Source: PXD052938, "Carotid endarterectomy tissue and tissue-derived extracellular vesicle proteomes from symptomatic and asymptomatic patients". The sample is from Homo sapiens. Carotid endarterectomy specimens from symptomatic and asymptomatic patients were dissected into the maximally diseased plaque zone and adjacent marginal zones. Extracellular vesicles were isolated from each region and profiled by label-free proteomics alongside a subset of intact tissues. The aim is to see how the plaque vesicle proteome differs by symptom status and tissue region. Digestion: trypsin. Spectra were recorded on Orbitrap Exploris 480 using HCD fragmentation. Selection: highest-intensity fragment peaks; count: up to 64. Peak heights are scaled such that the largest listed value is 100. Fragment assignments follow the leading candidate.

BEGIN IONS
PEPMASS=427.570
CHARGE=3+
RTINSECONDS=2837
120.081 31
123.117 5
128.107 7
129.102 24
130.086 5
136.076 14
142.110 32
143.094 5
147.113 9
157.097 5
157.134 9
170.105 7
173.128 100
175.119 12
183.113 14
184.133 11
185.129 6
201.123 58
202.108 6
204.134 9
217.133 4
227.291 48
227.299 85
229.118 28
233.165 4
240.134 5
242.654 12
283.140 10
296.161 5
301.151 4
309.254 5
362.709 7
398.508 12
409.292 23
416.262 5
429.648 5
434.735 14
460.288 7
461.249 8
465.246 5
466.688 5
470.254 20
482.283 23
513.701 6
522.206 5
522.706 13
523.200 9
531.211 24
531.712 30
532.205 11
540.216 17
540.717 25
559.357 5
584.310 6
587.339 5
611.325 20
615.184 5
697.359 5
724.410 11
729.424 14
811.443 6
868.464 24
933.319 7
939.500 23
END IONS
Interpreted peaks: y1 +R at 175.119, y4 +GHL at 482.283, y5 +E at 611.325, y6 +L at 724.410, y6²⁺ at 362.709, y7 +S at 811.443, y8 +G at 868.464, y8²⁺ at 434.735, y9 +A at 939.500, y11²⁺ +DI at 584.310, b2 +LD at 229.118, y9-H2O²⁺ at 461.249, a2 at 201.123
Sequence: LDIAGSLEGHLR (0.99)
Modifications: none; Calculated mass: 1279.6884 Da; Share of listed intensity explained: 24%; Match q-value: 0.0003; Species: Homo sapiens; Observed mass: 1279.688 Da; Cleavage: one end was not made by the enzyme